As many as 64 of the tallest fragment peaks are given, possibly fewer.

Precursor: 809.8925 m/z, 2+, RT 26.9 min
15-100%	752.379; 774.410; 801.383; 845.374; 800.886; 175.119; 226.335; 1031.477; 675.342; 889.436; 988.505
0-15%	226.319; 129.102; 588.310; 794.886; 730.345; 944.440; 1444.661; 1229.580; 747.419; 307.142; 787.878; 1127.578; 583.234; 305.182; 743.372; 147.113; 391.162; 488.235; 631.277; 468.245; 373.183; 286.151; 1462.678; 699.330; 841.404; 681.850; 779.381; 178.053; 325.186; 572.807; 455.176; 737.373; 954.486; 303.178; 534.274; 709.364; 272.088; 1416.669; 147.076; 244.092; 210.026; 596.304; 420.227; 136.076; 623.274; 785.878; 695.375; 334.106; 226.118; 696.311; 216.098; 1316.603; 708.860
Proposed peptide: DSSGQRVDVSPTSQR (99%)
PTMs: none; Elemental formula: C63H107N23O27; Monoisotopic mass: 1617.7707 Da; Precursor mass error: -0.1 ppm; Matched intensity: 70%; Cleavages seen: 11 of 14; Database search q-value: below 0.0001; Protein: Aconitate hydratase, mitochondrial (Aco2, Q9ER34); Organism: Rattus norvegicus; Observed mass: 1617.770 Da
Fragment ions: 175.119 = y1 +R; 303.178 = y2 +Q; 588.310 = y5 +PTS; 675.342 = y6 +S; 774.410 = y7 +V; 889.436 = y8 +D; 988.505 = y9 +V; 572.807 = y10++ +R; 708.860 = y13++ +SGQ; 752.379 = y14++ +S; 631.277 = b6; 730.345 = b7 +V; 845.374 = b8 +D; 944.440 = b9 +V; 1031.477 = b10 +S; 1229.580 = b12 +PT; 1316.603 = b13 +S; 1444.661 = b14 +Q; 286.151 = y2-NH3; 373.183 = y3-NH3; 1127.578 = y10-NH3; 743.372 = y14-H2O++; 272.088 = b3-H2O; 1416.669 = a14; 800.886 = precursor-H2O++; 801.383 = precursor-NH3++; 216.098 = internal SQ; 709.364 = y13++ isotope

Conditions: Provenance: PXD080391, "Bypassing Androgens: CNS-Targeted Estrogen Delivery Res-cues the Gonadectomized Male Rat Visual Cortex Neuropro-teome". The sample was obtained from Rattus norvegicus. Experimental condition: strain: Brown Norway; material: visual cortex. The peptides result from digestion with trypsin. The mass spectrometer used for acquisition was Orbitrap Exploris 480.